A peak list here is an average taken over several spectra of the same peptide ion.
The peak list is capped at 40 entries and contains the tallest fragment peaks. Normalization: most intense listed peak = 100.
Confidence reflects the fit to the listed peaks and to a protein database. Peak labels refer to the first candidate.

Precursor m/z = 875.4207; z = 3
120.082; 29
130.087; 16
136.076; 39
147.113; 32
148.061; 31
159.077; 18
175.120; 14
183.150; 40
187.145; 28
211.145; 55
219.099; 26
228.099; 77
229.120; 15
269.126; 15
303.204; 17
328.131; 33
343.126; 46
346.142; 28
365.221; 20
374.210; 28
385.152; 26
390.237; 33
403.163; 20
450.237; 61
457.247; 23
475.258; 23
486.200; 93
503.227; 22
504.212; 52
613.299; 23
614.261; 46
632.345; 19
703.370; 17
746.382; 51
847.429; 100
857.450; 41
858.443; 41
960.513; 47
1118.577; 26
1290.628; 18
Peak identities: 147.11 y1 +K, 303.20 y3 +GV, 390.24 y4 +S, 632.35 y6 +NQ, 746.38 y7 +N, 847.43 y8 +T, 960.51 y9 +L, 1118.58 y11 +GT, 1290.63 y13 +GD, 346.14 b3 +Q(pyro)FS, 403.16 b4 +G, 504.21 b5 +T, 130.09 y1-17, 328.13 b3-18, 385.15 b4-18, 486.20 b5-18, 614.26 b6-18, 159.08 int(GT), 183.15 int(PL-28), 211.15 int(PL), 229.12 int(LD), 374.21 int(PLY), 475.26 int(PLYT), 703.37 int(PLYTLD), 120.08 immonium F, 136.08 immonium Y
Proposed peptide: Q(pyro)FSGTQPLYTLDGDGTLTNNQSGVK
Chance of being right: 0.99
Molecular formula: C113H174N30O42 | Calculated mass: 2623.2402 Da | Matched intensity: 66% | Bond coverage: 12 of 24 | Source protein: Maltose/maltodextrin transport system permease protein MalF (malF, P02916) | Protein positions: 203-227 | Order not fixed by the main ion series: Q1-S3, Q6-D12, G13-D14, G15-T16, N20-Q21, G23-V24

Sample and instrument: The sample derives from Escherichia coli. Fragmentation | HCD.